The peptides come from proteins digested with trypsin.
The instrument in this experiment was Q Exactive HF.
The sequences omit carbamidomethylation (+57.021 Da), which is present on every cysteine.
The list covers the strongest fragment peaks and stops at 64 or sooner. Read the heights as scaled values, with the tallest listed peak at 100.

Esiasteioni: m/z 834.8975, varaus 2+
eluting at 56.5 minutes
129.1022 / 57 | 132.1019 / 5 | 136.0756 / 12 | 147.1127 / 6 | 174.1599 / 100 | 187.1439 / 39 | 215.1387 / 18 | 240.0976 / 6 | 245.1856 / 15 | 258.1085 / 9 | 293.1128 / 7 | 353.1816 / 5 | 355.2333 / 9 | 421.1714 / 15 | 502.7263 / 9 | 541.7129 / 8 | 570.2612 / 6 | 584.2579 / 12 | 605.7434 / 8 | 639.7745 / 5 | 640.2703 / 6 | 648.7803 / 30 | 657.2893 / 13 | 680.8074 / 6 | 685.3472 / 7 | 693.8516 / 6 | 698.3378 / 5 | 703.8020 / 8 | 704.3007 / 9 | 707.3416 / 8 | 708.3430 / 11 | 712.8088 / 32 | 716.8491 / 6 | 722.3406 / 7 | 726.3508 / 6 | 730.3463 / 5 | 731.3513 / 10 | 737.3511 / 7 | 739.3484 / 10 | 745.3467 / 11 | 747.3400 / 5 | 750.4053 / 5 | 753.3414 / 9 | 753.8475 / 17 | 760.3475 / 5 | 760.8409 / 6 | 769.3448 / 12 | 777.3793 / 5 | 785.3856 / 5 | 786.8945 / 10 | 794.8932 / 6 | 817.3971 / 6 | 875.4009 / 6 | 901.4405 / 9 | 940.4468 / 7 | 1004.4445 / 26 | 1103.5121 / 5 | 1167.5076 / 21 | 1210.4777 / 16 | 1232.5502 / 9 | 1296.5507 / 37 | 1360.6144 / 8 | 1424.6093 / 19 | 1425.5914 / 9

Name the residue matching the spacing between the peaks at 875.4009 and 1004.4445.
Gap of 129.0436 observed, consistent with residue mass 129.0426 for glutamate (E).

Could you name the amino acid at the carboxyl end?
L/I, leucine or isoleucine.

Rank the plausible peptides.
TLNDM[Oxidation]RQEYEQLI 0.99

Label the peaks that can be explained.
[(132.10, "y1"), (136.08, "imm(Y)"), (187.14, "a2"), (215.14, "b2"), (240.10, "int QE-H2O"), (245.19, "y2"), (258.11, "int QE"), (293.11, "int EY"), (355.23, "y3-H2O"), (421.17, "int QEY"), (502.73, "b8²⁺"), (584.26, "b9²⁺"), (639.77, "b10-H2O²⁺"), (640.27, "b10-NH3²⁺"), (648.78, "b10²⁺"), (703.80, "b11-H2O²⁺"), (704.30, "b11-NH3²⁺"), (712.81, "b11²⁺"), (747.34, "b6"), (760.35, "b12-H2O²⁺"), (760.84, "b12-NH3²⁺"), (769.34, "b12²⁺"), (875.40, "b7"), (940.45, "b8-CH4SO"), (1004.44, "b8"), (1103.51, "b9-CH4SO"), (1167.51, "b9"), (1232.55, "b10-CH4SO"), (1296.55, "b10"), (1360.61, "b11-CH4SO"), (1424.61, "b11")]

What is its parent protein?
Keratin, type I cytoskeletal 9 (KRT9, P35527, Homo sapiens), residues 322 to 334.

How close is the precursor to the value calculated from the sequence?
The theoretical m/z is 834.8985, which gives an error of -1.2 ppm.